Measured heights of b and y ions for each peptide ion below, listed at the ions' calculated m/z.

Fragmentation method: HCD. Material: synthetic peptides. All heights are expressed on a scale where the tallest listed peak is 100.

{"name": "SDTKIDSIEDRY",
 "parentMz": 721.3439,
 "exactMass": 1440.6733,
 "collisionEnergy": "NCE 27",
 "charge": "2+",
 "ions": [[182.081, 5, "y1"], [203.066, 5, "b2"], [304.114, 5, "b3"], [338.182, 10, "y2"], [432.209, 12, "b4"], [453.209, 9, "y3"], [545.293, 27, "b5"], [569.791, 20, "y9^2+"], [582.252, 13, "y4"], [620.314, 82, "y10^2+"], [630.807, 13, "b11^2+"], [660.320, 16, "b6"], [677.828, 9, "y11^2+"], [695.336, 10, "y5"], [747.352, 4, "b7"], [782.368, 35, "y6"], [860.436, 5, "b8"], [897.395, 100, "y7"], [989.479, 4, "b9"], [1010.479, 94, "y8"], [1138.574, 9, "y9"], [1239.622, 3, "y10"]]}

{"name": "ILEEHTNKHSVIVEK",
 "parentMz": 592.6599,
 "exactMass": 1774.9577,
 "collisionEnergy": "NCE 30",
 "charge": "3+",
 "ions": [[147.113, 21, "y1"], [227.175, 25, "b2"], [276.155, 13, "y2"], [356.218, 4, "b3"], [375.224, 11, "y3"], [406.237, 18, "y7^2+"], [470.285, 2, "y8^2+"], [485.261, 1, "b4"], [488.308, 7, "y4"], [551.786, 5, "b9^2+"], [577.830, 8, "y10^2+"], [587.376, 5, "y5"], [595.302, 5, "b10^2+"], [622.320, 2, "b5"], [644.836, 6, "b11^2+"], [646.359, 22, "y11^2+"], [674.408, 20, "y6"], [701.378, 7, "b12^2+"], [710.881, 22, "y12^2+"], [723.367, 2, "b6"], [750.912, 8, "b13^2+"], [775.402, 100, "y13^2+"], [811.467, 12, "y7"], [815.433, 7, "b14^2+"], [831.944, 61, "y14^2+"], [837.410, 2, "b7"], [965.505, 4, "b8"], [1053.605, 4, "y9"], [1154.653, 2, "y10"]]}

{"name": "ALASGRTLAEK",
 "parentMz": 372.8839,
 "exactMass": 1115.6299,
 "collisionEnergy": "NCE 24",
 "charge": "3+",
 "ions": [[147.113, 4, "y1"], [185.128, 9, "b2"], [256.166, 1, "b3"], [276.155, 1, "y2"], [329.188, 1, "b7^2+"], [343.198, 1, "b4"], [347.193, 1, "y3"], [387.727, 1, "y7^2+"], [431.243, 13, "y8^2+"], [460.277, 1, "y4"], [466.762, 100, "y9^2+"], [523.304, 12, "y10^2+"], [561.324, 1, "y5"], [657.368, 4, "b7"], [770.452, 1, "b8"], [774.447, 1, "y7"], [861.479, 1, "y8"], [932.516, 1, "y9"]]}

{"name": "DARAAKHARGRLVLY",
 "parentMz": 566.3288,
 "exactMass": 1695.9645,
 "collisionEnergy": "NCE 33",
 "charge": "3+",
 "ions": [[182.081, 100, "y1"], [187.071, 20, "b2"], [295.165, 21, "y2"], [343.172, 17, "b3"], [375.704, 6, "b7^2+"], [411.222, 11, "b8^2+"], [414.210, 4, "b4"], [474.293, 36, "y8^2+"], [489.273, 7, "b9^2+"], [542.822, 14, "y9^2+"], [613.342, 17, "b6"], [677.907, 60, "y12^2+"], [720.440, 15, "y6"]]}

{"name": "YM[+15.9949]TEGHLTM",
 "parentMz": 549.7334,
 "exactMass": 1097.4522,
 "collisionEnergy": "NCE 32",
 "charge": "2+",
 "ions": [[150.058, 44, "y1"], [251.106, 76, "y2"], [311.106, 60, "b2"], [364.190, 4, "y3"], [368.142, 46, "b6^2+"], [412.154, 8, "b3"], [424.684, 12, "b7^2+"], [468.202, 8, "y8^2+"], [475.208, 9, "b8^2+"], [501.249, 16, "y4"], [558.270, 32, "y5"], [598.218, 5, "b5"], [687.313, 18, "y6"], [735.277, 49, "b6"], [788.361, 100, "y7"], [848.361, 12, "b7"], [935.396, 28, "y8"], [949.408, 4, "b8"]]}

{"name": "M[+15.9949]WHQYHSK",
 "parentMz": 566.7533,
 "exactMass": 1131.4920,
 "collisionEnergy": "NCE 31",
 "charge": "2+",
 "ions": [[147.113, 31, "y1"], [234.145, 57, "y2"], [334.122, 12, "b2"], [371.204, 9, "y3"], [400.196, 62, "y6^2+"], [471.181, 34, "b3"], [534.267, 31, "y4"], [599.240, 14, "b4"], [662.326, 38, "y5"], [762.303, 11, "b5"], [799.385, 100, "y6"], [899.362, 13, "b6"]]}

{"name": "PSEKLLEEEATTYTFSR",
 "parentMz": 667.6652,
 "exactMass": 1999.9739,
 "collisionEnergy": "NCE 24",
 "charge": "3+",
 "ions": [[175.119, 18, "y1"], [185.092, 8, "b2"], [262.151, 4, "y2"], [387.693, 7, "y6^2+"], [399.224, 5, "b7^2+"], [409.219, 21, "y3"], [438.217, 9, "y7^2+"], [463.745, 11, "b8^2+"], [510.267, 47, "y4"], [528.266, 44, "b9^2+"], [563.785, 48, "b10^2+"], [602.778, 6, "y10^2+"], [614.309, 44, "b11^2+"], [664.833, 9, "b12^2+"], [673.330, 100, "y5"], [746.364, 7, "b13^2+"], [774.378, 77, "y6"], [796.888, 6, "b14^2+"], [797.440, 10, "b7"], [875.426, 64, "y7"], [908.952, 8, "y15^2+"], [926.483, 15, "b8"], [946.463, 29, "y8"], [952.468, 20, "y16^2+"], [1055.526, 12, "b9"], [1075.505, 10, "y9"], [1126.563, 16, "b10"], [1227.610, 6, "b11"]]}

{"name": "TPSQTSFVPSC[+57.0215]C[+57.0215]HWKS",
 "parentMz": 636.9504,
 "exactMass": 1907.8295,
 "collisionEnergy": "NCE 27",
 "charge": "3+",
 "ions": [[106.050, 1, "y1"], [199.108, 10, "b2"], [234.145, 6, "y2"], [286.140, 1, "b3"], [414.198, 9, "b4"], [420.224, 6, "y3"], [515.246, 5, "b5"], [531.218, 100, "y8^2+"], [557.283, 3, "y4"], [580.752, 7, "y9^2+"], [602.278, 10, "b6"], [654.287, 4, "y10^2+"], [697.803, 6, "y11^2+"], [717.314, 4, "y5"], [745.314, 4, "b13^2+"], [748.326, 12, "y12^2+"], [749.346, 37, "b7"], [812.356, 5, "y13^2+"], [838.353, 3, "b14^2+"], [848.415, 19, "b8"], [855.872, 11, "y14^2+"], [877.344, 6, "y6"], [904.398, 1, "y15^2+"], [964.376, 12, "y7"], [1061.429, 81, "y8"], [1160.498, 3, "y9"]]}

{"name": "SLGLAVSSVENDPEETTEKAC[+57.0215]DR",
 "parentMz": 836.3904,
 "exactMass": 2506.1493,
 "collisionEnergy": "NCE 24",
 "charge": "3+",
 "ions": [[175.119, 5, "y1"], [201.123, 12, "b2"], [258.145, 27, "b3"], [371.229, 14, "b4"], [442.266, 20, "b5"], [450.177, 2, "y3"], [521.214, 4, "y4"], [541.334, 13, "b6"], [628.366, 4, "b7"], [649.309, 2, "y5"], [668.296, 19, "y11^2+"], [725.809, 5, "y12^2+"], [782.831, 9, "y13^2+"], [847.352, 27, "y14^2+"], [896.886, 19, "y15^2+"], [940.402, 32, "y16^2+"], [983.918, 100, "y17^2+"], [1033.453, 45, "y18^2+"], [1068.971, 43, "y19^2+"], [1109.489, 3, "y9"], [1109.513, 3, "b21^2+"], [1125.513, 2, "y20^2+"], [1154.024, 16, "y21^2+"], [1335.584, 12, "y11"]]}

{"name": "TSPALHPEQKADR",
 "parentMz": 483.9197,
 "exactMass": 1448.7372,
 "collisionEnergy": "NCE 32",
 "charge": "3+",
 "ions": [[175.119, 16, "y1"], [189.087, 30, "b2"], [309.172, 6, "y5^2+"], [361.183, 7, "y3"], [422.220, 36, "y7^2+"], [489.278, 9, "y4"], [490.749, 29, "y8^2+"], [547.291, 16, "y9^2+"], [582.810, 43, "y10^2+"], [617.337, 13, "y5"], [631.336, 91, "y11^2+"], [674.852, 6, "y12^2+"], [746.379, 6, "y6"], [843.432, 100, "y7"], [980.491, 9, "y8"]]}

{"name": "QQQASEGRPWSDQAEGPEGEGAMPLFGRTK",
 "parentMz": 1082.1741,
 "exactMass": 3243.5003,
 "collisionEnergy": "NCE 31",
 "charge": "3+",
 "ions": [[257.124, 30, "b2"], [385.183, 6, "b3"], [409.748, 12, "y7^2+"], [456.220, 5, "b4"], [461.283, 19, "y4"], [608.352, 22, "y5"], [745.377, 21, "y14^2+"], [773.888, 24, "y15^2+"], [818.488, 100, "y7"], [838.409, 7, "y16^2+"], [885.417, 10, "b8"], [937.957, 6, "y18^2+"], [949.529, 26, "y8"], [1020.566, 7, "y9"], [1168.549, 7, "b10"], [1206.630, 9, "y11"], [1263.651, 30, "y12"], [1287.114, 9, "y24^2+"], [1370.608, 7, "b12"], [1430.670, 9, "y27^2+"], [1489.747, 18, "y14"], [1494.699, 10, "y28^2+"], [1498.667, 10, "b13"], [1546.768, 18, "y15"], [1755.768, 8, "b16"]]}

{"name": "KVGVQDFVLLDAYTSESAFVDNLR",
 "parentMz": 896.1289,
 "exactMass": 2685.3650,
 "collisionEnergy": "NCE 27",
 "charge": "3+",
 "ions": [[175.119, 26, "y1"], [402.246, 20, "y3"], [517.273, 54, "y4"], [607.843, 33, "b11^2+"], [616.341, 54, "y5"], [643.361, 35, "b12^2+"], [724.893, 14, "b13^2+"], [763.410, 100, "y6"], [774.414, 20, "b7"], [775.417, 22, "b14^2+"], [834.447, 64, "y7"], [873.483, 50, "b8"], [921.479, 87, "y8"], [986.567, 43, "b9"], [1050.521, 49, "y9"], [1099.651, 14, "b10"], [1137.553, 58, "y10"], [1238.601, 63, "y11"], [1285.715, 39, "b12"], [1448.778, 18, "b13"]]}

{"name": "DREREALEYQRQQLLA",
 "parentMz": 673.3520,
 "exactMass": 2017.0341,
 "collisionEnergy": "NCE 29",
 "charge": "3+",
 "ions": [[203.139, 55, "y2"], [279.143, 25, "b4^2+"], [343.664, 26, "b5^2+"], [379.183, 22, "b6^2+"], [401.178, 18, "b3"], [435.725, 36, "b7^2+"], [500.246, 100, "b8^2+"], [557.279, 11, "b4"], [581.778, 16, "b9^2+"], [645.807, 29, "b10^2+"], [723.858, 25, "b11^2+"], [728.441, 11, "y6"], [809.439, 24, "y13^2+"], [851.916, 11, "b13^2+"], [856.500, 13, "y7"], [873.960, 24, "y14^2+"], [908.458, 32, "b14^2+"], [1019.563, 41, "y8"]]}